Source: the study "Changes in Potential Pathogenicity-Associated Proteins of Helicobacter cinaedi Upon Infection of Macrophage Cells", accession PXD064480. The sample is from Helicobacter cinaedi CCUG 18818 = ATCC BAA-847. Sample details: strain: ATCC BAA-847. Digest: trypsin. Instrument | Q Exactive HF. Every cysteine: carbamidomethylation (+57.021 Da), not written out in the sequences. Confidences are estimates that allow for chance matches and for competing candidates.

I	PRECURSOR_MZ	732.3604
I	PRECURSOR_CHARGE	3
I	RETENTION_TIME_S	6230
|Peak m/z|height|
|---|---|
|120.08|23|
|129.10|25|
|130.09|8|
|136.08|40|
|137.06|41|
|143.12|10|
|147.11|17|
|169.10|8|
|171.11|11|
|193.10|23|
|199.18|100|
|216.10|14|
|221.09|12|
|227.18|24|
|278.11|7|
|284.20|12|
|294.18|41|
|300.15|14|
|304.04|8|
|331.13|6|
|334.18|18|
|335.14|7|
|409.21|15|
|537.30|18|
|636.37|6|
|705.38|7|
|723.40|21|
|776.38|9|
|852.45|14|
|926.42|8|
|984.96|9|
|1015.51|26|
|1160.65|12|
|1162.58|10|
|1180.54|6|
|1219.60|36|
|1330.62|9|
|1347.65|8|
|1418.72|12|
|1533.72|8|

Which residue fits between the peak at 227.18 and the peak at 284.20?
The interval measures 57.02 and matches glycine (G), residue mass 57.02.

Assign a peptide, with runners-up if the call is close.
IIGYNTDAQGFYESVKDFK [secure]

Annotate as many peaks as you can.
[(120.08, "immonium F"), (129.10, "y1-H2O"), (130.09, "y1-NH3"), (136.08, "immonium Y"), (143.12, "int(IG-CO)"), (147.11, "y1"), (171.11, "int(IG)"), (193.10, "int(GY-CO)"), (199.18, "a2"), (216.10, "int(NT)"), (221.09, "int(GY)"), (227.18, "b2"), (278.11, "int(YN)"), (284.20, "b3"), (294.18, "y2"), (331.13, "int(NTD)"), (334.18, "int(IGY)"), (335.14, "int(GYN)"), (409.21, "y3"), (537.30, "y4"), (636.37, "y5"), (723.40, "y6"), (852.45, "y7"), (984.96, "y17^2"), (1015.51, "y8"), (1162.58, "y9"), (1219.60, "y10"), (1330.62, "y11-NH3"), (1347.65, "y11"), (1533.72, "y13")]

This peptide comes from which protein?
Shikimate dehydrogenase (NADP(+)) (aroE, A0AAI8QI64), residues 94 to 112.

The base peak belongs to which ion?
m/z 199.18: a2, the first 2 residues (II), charge 1+, minus CO.